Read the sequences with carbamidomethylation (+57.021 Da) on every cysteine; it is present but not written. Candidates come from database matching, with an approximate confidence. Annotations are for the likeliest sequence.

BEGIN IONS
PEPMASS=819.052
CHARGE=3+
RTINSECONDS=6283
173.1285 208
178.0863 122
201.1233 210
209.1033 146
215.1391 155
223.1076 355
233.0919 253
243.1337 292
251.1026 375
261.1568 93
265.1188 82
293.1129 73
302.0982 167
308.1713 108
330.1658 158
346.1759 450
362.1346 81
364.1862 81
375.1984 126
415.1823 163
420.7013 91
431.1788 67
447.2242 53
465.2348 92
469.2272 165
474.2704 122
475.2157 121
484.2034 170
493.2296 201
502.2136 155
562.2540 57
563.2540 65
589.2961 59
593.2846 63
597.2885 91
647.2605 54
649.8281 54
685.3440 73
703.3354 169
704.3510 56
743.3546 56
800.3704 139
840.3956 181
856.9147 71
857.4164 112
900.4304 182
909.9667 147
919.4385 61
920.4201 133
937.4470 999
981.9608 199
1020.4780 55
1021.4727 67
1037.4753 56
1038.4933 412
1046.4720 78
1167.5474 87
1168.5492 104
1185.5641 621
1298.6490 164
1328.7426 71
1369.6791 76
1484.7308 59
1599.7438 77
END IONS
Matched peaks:
261.1568  y2 +NK
375.1984  y3 +N
474.2704  y4 +V
589.2961  y5 +D
703.3354  y6 +N
840.3956  y7 +H
420.7013  y7^2
937.4470  y8 +P
469.2272  y8^2
1038.4933  y9 +T
1185.5641  y10 +F
593.2846  y10^2
1298.6490  y11 +I
649.8281  y11^2
1369.6791  y12 +A
685.3440  y12^2
1599.7438  y14 +DD
800.3704  y14^2
856.9147  y15^2 +L
900.4304  y16^2 +S
981.9608  y17^2 +Y
251.1026  b2 +YS
364.1862  b3 +L
493.2296  b4 +E
919.4385  y8-H2O
920.4201  y8-NH3
1020.4780  y9-H2O
1021.4727  y9-NH3
1167.5474  y10-H2O
1037.4753  y18-H2O^2
233.0919  b2-H2O
346.1759  b3-H2O
475.2157  b4-H2O
223.1076  a2
465.2348  a4
173.1285  int SL-CO
201.1233  int SL
215.1391  int LE-CO
243.1337  int LE
265.1188  int EY-CO
293.1129  int EY
302.0982  int DDA
330.1658  int SLE
415.1823  int LDDA
431.1788  int SLDD
447.2242  int DAIF
563.2540  int PHNDV
857.4164  y15^2 13C
1168.5492  y10-H2O 13C
Match: YSLEYSLDDAIFTPHNDVNNK
Estimated confidence: firm
PTMs: none; Formula: C109H159N27O38; Calculated mass: 2454.1339 Da; Measured neutral mass: 2454.134 Da

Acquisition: Organism(s): Nematostella vectensis. Proteolytic enzyme: trypsin. Precursors were fragmented using HCD; instrument: Q Exactive.